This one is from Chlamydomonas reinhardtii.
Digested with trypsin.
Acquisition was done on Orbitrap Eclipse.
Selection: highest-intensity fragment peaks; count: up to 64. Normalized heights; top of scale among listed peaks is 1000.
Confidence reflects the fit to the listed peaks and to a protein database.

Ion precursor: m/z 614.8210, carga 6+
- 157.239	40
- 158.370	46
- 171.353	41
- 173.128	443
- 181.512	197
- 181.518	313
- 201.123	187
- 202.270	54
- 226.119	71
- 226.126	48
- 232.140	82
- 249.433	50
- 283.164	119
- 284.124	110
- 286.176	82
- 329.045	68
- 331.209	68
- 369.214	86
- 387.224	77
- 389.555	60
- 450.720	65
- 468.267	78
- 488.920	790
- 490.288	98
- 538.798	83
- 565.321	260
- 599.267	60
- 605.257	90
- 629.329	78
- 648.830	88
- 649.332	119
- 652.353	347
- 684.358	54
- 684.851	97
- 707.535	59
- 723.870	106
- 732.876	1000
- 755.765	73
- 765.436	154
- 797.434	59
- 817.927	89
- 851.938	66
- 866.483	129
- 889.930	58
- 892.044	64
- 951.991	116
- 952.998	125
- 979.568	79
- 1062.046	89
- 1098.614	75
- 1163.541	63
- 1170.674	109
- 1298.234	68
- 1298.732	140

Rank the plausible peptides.
TVSVVLINKTDQPQSYEFAVPADSDLTLSPHVGR
Confidence: very high
Other possibilities: none found

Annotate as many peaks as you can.
- y2+ +GR, 232.140
- y3+ +V, 331.209
- y4+ +H, 468.267
- y5+ +P, 565.321
- y5++, 283.164
- y6+ +S, 652.353
- y7+ +L, 765.436
- y8+ +T, 866.483
- y9+ +L, 979.568
- y9++, 490.288
- y12++ +DSD, 648.830
- y14++ +PA, 732.876
- y14+++, 488.920
- y16++ +AV, 817.927
- b2+ +TV, 201.123
- b4+ +SV, 387.224
- b11+, 1170.674
- b12+ +Q, 1298.732
- b17++, 951.991
- y4-NH3++, 226.126
- y10-H2O++, 538.798
- y14-H2O++, 723.870
- b4-H2O+, 369.214
- b15-NH3++, 797.434
- a2+, 173.128
- int QP, 226.119
- int PAD, 284.124
- int VSV, 286.176
- int PADSDL, 599.267
- int PQSYE, 605.257
- y12++ iso1, 649.332